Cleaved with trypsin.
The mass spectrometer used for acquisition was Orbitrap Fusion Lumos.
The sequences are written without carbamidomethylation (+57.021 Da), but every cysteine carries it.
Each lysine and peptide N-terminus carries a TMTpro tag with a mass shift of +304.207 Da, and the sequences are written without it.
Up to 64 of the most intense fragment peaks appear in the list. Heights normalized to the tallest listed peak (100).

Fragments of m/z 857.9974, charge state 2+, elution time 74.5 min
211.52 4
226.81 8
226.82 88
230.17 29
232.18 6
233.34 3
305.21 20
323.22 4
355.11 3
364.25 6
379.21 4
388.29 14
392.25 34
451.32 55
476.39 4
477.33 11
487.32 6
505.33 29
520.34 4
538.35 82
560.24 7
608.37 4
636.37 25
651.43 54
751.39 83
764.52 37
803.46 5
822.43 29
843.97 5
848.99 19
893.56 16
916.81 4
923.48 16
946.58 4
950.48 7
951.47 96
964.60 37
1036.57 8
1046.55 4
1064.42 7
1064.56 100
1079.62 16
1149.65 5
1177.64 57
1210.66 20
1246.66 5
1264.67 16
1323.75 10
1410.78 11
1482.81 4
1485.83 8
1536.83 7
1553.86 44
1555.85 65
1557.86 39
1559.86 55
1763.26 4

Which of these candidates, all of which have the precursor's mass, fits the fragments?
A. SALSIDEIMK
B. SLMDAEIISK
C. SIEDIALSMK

B, SLMDAEIISK.

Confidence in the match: 99%
Assigned peaks: whole tag at 305.21; a1 at 364.25; b1 at 392.25; y1 at 451.32; a2 at 477.33; b2-H2O at 487.32; b2 at 505.33; y2-H2O at 520.34; y2 at 538.35; a3 at 608.37; b3 at 636.37; y3 at 651.43; b4 at 751.39; y4 at 764.52; b5 at 822.43; p-H2O++ at 848.99; y5 at 893.56; a6 at 923.48; y6-H2O at 946.58; b6 at 951.47; y6 at 964.60; a7 at 1036.57; b7-H2O at 1046.55; b7 at 1064.56; y7 at 1079.62; a8 at 1149.65; b8 at 1177.64; y8 at 1210.66; b9-H2O at 1246.66; b9 at 1264.67; y9 at 1323.75